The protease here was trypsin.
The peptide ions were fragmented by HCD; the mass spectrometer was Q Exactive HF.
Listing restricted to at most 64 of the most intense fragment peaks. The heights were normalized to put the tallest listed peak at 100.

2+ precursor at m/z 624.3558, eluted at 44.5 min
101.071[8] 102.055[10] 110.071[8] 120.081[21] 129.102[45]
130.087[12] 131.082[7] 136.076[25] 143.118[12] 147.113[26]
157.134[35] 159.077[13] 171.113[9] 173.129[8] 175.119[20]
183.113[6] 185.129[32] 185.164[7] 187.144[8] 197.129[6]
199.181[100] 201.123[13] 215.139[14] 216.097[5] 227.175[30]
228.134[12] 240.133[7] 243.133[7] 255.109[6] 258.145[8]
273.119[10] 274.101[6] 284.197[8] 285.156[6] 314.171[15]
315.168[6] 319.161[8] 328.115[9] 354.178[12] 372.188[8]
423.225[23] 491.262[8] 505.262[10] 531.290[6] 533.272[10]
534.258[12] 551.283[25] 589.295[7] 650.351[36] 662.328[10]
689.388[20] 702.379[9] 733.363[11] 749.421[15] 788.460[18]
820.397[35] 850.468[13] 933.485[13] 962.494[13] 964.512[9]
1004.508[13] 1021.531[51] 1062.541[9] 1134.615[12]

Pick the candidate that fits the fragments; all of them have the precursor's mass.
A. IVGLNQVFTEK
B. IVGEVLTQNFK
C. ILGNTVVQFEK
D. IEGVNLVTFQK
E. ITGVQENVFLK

Choice C (ILGNTVVQFEK).

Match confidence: 99%
Fragment assignments:
- a2, 199.181
- y9, 1021.531
- y1-H2O, 129.102
- y5, 650.351
- b2, 227.175
- y1, 147.113
- y4, 551.283
- y3, 423.225
- imm(F), 120.081
- y6, 749.421
- y9-NH3, 1004.508
- int TV, 201.123
- y7, 850.468
- int VQ, 228.134
- y4-NH3, 534.258
- int LG-CO, 143.118
- y10, 1134.615
- y1-NH3, 130.087
- y4-H2O, 533.272
- int GNT, 273.119
- imm(E), 102.055
- int LG, 171.113
- y8, 964.512
- int TV-CO, 173.129
- y2-H2O, 258.145
- int GNTV, 372.188
- b3, 284.197
- imm(Q), 101.071
- int GNT-H2O, 255.109
- int TV-H2O, 183.113
- int LGN, 285.156
- int NTV, 315.168
- int NT, 216.097